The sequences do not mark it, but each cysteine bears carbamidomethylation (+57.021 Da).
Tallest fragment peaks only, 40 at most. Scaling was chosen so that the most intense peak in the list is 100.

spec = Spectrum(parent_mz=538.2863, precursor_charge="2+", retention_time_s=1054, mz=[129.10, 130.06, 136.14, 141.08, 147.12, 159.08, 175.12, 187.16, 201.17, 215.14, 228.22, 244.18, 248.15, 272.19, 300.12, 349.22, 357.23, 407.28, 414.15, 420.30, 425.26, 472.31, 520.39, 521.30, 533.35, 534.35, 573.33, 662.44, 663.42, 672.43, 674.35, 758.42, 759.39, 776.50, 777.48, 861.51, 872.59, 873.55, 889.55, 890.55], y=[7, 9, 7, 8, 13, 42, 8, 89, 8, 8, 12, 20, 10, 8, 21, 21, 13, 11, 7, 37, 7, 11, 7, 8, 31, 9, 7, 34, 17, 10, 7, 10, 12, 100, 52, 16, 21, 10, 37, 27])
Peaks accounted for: 129.10 y1-H2O, 130.06 y1-NH3, 147.12 y1, 159.08 a2, 187.16 b2, 248.15 y2, 272.19 a3, 300.12 b3, 349.22 y3, 414.15 b4, 420.30 y4, 533.35 y5, 534.35 y5 M+1, 662.44 y6, 663.42 y6 M+1, 758.42 y7-H2O, 759.39 y7-NH3, 776.50 y7, 777.48 y7 M+1, 872.59 y8-NH3, 873.55 y8-NH3 M+1, 889.55 y8, 890.55 y8 M+1
Proposed peptide: DALNELATTK (0.99)
Molecular formula: C45H78N12O18
Precursor mass error: +2.2 ppm
Matched intensity: 79%
Backbone bonds with an ion: 8 of 9
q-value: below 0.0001
Species: Nitrosopumilus maritimus
Stretches of unproven order: D1-A2

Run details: The origin of the sample is Nitrosopumilus maritimus SCM1. The digest was prepared with trypsin. The data come from Orbitrap Fusion. The fragment scans are low resolution (about ±0.5 m/z).